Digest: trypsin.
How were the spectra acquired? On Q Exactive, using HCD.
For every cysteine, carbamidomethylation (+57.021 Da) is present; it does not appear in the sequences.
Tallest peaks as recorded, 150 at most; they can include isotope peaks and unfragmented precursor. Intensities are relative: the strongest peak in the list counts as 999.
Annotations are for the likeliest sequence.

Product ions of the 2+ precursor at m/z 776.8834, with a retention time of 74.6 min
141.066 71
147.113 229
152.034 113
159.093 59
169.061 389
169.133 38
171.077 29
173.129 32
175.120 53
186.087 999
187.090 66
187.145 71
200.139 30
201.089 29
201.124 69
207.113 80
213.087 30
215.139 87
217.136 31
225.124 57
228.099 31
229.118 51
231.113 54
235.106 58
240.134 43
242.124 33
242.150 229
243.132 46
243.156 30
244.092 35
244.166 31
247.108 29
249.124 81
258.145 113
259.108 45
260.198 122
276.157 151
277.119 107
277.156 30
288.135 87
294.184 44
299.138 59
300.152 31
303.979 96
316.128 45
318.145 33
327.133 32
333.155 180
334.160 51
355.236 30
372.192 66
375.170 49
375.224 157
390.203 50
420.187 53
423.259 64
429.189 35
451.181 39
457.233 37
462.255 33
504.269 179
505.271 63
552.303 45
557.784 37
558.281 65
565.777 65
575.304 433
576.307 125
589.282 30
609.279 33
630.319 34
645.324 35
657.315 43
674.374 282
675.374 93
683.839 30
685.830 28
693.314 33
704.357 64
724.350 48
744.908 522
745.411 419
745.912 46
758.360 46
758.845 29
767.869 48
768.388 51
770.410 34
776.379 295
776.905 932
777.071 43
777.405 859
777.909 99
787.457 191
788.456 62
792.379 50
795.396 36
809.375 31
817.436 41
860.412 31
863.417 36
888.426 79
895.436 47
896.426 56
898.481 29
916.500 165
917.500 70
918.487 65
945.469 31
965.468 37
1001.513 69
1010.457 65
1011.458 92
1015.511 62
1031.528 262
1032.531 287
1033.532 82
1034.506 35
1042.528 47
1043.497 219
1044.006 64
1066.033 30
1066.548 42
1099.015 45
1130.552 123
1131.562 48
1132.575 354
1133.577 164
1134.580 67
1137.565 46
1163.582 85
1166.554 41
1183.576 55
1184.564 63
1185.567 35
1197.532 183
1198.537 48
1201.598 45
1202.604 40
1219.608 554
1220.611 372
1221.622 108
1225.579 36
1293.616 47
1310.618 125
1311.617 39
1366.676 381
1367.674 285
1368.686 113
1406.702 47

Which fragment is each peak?
y_1 at 147.11 | y_2 at 260.20 | y_3 at 375.22 | y_4 at 462.26 | y_6 at 704.36 | y_7 at 817.44 | y_8 at 918.49 | y_9 at 1032.53 | y_10 at 1163.58 | b_2 at 277.12 | b_3 at 390.20 | y_9-NH3 at 1015.51 | y_11-NH3++ at 630.32 | y_12-NH3 at 1406.70 | b_2-H2O at 259.11 | b_3-H2O at 372.19 | a_2 at 249.12 | y_9 iso1 at 1033.53

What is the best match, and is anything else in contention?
{"EFLMNTLNQSDIK": "90%"}
Probable second peptide in the scan: GQFSTDELVAEVEK, charge 2, m/z 776.38; its peaks: b_2 at 186.09 | y_2 at 276.16 | b_3 at 333.16 | b_4 at 420.19 | y_4 at 504.27 | y_5 at 575.30 | y_6 at 674.37 | y_7 at 787.46 | y_8 at 916.50 | y_9 at 1031.53 | y_10 at 1132.58 | y_11 at 1219.61 | y_12 at 1366.68